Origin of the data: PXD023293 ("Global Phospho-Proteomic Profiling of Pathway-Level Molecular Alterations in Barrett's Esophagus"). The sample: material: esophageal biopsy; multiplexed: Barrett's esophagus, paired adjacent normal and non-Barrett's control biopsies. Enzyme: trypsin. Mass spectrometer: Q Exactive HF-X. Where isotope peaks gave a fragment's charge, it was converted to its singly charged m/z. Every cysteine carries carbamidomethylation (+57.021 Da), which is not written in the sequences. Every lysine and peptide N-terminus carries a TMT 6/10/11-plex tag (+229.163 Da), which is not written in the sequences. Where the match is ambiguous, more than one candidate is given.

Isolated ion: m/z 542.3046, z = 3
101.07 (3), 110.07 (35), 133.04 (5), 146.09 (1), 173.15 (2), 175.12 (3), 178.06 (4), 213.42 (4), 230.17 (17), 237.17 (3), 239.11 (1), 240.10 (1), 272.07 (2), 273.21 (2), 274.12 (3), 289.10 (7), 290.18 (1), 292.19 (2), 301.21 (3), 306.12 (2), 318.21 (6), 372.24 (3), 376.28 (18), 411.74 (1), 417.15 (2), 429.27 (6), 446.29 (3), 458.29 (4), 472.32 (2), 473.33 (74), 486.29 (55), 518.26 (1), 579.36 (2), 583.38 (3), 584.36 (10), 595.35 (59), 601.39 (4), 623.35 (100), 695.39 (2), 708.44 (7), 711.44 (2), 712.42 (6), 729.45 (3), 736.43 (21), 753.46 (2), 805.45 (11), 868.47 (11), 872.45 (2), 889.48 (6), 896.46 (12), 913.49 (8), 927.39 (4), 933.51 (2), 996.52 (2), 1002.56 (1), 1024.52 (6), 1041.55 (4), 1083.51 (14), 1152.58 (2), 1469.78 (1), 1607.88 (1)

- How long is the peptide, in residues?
  It contains 11 residues.

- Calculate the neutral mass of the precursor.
  Mass (neutral) 1623.892 Da, computed as (m/z − 1.00728) × 3.

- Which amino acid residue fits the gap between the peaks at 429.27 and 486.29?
  With a residue mass of 57.02, glycine (G) matches the gap of 57.02.

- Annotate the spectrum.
  101.07 [imm(Q)], 110.07 [imm(H)], 133.04 [imm(C(cam))], 230.17 [intact tag], 237.17 [y2^2], 273.21 [a1], 274.12 [int LC], 289.10 [int CQ], 301.21 [b1], 372.24 [b2], 376.28 [y1], 417.15 [int CQQ], 429.27 [b3], 458.29 [a4], 473.33 [y2], 486.29 [b4], 583.38 [y3-H2O], 584.36 [y3-NH3], 595.35 [a5], 601.39 [y3], 623.35 [b5], 708.44 [a6], 711.44 [y4-H2O], 712.42 [y4-NH3], 729.45 [y4], 736.43 [b6], 868.47 [a7], 872.45 [y5-NH3], 889.48 [y5], 896.46 [b7], 996.52 [a8], 1002.56 [y6], 1024.52 [b8], 1152.58 [b9]

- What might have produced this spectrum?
  AAGGHLCQQPK
Certainty: very strong, 99%

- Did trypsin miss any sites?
  No missed sites.